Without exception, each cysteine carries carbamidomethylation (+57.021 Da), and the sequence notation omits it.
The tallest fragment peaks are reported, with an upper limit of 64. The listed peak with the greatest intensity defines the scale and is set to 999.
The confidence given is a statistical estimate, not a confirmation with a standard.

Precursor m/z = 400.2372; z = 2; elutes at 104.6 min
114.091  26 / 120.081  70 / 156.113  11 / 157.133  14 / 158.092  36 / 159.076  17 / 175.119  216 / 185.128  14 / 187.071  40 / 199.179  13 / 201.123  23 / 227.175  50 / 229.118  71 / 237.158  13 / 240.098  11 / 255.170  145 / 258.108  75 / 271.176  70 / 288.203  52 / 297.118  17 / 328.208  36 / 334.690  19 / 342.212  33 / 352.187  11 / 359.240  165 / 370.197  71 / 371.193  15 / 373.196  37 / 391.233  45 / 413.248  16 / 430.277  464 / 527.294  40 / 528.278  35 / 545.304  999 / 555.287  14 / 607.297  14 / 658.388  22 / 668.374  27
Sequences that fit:
- (fo)-IIDAALR (prob. 80%)
Assignments: 114.091 a1, 157.133 int(AL-CO), 158.092 y1-NH3, 159.076 int(DA-CO), 175.119 y1, 185.128 int(AL), 187.071 int(DA), 201.123 int(ID-CO), 227.175 a2, 229.118 int(ID), 237.158 b2-H2O, 255.170 b2, 258.108 int(DAA), 271.176 y2-NH3, 288.203 y2, 342.212 y3-NH3, 352.187 b3-H2O, 359.240 y3, 370.197 b3, 371.193 int(IDAA), 391.233 p-H2O++, 413.248 y4-NH3, 430.277 y4, 527.294 y5-H2O, 528.278 y5-NH3, 545.304 y5, 658.388 y6

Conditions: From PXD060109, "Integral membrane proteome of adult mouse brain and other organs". The sample derives from Mus musculus. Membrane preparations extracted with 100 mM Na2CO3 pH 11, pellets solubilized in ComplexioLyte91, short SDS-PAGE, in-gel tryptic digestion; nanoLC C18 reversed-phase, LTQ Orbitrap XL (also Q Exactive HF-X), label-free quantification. Recorded for this sample: genotype: wild type; material: heart; extract: integral membrane fraction (carbonate-extracted); time: adult. The proteins had been digested by trypsin.